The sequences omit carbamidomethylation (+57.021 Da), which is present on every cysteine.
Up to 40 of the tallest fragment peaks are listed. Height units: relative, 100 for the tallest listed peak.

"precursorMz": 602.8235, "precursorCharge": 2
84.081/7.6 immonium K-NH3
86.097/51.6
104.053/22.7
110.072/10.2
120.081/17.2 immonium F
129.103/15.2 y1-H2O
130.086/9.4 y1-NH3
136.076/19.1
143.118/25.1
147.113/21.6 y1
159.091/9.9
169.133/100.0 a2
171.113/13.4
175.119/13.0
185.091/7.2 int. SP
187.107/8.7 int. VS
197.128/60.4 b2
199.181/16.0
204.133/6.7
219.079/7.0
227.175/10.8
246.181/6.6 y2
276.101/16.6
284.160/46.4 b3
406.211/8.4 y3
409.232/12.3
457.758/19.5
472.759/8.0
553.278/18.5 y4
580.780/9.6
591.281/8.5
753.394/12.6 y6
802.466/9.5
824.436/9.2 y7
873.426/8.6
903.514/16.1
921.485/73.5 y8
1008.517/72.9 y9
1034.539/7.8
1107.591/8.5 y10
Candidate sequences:
#1 PVSPATVFCVK (99%)
Modifications: only the fixed ones
Monoisotopic mass: 1203.6322 Da
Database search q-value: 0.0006
Neutral mass: 1203.632 Da
Peptide ends: one end was not made by the enzyme
Residues the ladder does not order: T6-V7

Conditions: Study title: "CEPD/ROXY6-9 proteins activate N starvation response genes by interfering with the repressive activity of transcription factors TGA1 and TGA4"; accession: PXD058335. The sample under study is from Arabidopsis thaliana. Recorded for this sample: strain: Col-0; material: root; treatment: biotin 150 µM, 1 h; extract: streptavidin pull-down of biotinylated proteins. Digestion of the proteins employed trypsin. The instrument used was Q Exactive HF. These are deconvoluted peaks, so an ion of higher charge, the precursor included, can appear at its 1+ m/z.